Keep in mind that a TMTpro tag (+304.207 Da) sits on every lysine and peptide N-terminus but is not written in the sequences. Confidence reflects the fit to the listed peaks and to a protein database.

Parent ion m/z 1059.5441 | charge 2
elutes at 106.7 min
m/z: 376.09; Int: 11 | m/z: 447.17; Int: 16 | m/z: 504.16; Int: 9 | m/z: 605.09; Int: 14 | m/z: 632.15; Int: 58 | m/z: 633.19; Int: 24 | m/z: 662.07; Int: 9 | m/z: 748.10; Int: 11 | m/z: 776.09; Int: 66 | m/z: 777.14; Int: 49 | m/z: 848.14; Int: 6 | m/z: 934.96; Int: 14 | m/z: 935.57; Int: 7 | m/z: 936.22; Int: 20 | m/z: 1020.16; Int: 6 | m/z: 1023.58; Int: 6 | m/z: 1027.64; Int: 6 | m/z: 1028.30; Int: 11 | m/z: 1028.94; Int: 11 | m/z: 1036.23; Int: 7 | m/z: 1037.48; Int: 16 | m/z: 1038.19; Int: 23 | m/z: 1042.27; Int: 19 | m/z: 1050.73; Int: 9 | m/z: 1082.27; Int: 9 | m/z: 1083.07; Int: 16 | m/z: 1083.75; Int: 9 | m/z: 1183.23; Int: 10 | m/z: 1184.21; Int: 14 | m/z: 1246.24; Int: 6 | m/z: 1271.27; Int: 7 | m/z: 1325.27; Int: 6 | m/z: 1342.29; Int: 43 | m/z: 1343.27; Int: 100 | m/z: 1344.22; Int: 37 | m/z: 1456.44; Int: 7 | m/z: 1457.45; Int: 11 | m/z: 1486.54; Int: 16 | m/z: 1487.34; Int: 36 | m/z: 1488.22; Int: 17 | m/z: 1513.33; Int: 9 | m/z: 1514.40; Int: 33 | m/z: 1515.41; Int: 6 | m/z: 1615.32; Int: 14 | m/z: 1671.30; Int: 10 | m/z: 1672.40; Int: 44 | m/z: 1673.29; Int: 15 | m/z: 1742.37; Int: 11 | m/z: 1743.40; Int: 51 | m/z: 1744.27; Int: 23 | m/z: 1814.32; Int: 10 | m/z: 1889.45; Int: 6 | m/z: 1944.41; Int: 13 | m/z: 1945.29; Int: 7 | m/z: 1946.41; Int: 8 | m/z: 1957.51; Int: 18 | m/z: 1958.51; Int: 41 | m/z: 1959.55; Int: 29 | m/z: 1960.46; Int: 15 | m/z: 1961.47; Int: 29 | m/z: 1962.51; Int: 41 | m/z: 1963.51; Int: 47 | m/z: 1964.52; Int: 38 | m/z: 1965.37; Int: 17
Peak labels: 632.15 -> y6, 848.14 -> y8 +TD, 1082.27 -> y10 +FS, 1342.29 -> y12 +PY, 1456.44 -> y13 +N, 1513.33 -> y14 +G, 376.09 -> b1 +A, 447.17 -> b2 +A, 504.16 -> b3 +G, 605.09 -> b4 +T, 662.07 -> b5 +G, 776.09 -> b6 +N, 1036.23 -> b8 +PY, 1183.23 -> b9 +F, 1486.54 -> b12 +STD, 1325.27 -> y12-NH3, 748.10 -> a6 or y14-H2O^2, 1742.37 -> y17 or b15-NH3, 633.19 -> y6 13C
Proposed peptides: {"AAGTGNPYFSTDTTAALR": 0.99}
Modifications: only the fixed ones; Matched intensity: 26%; Bonds covered: 10 of 17; Order taken from the database: P7-Y8, T11-D12, T13-R18

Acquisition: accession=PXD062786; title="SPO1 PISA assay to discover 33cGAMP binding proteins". The biological material was derived from Bacillus phage SPO1. The sample: material: phage-infected cell lysate; extract: soluble protein after heat treatment (PISA); multiplexed conditions: buffer control, 3′3′-cGAMP 200 µM, 3′3′-cGG 200 µM; heat gradient 48–58 °C. Digest: trypsin. Fragmentation: CID; instrument: Orbitrap Eclipse. MS2 resolution: low (0.5 m/z tolerance).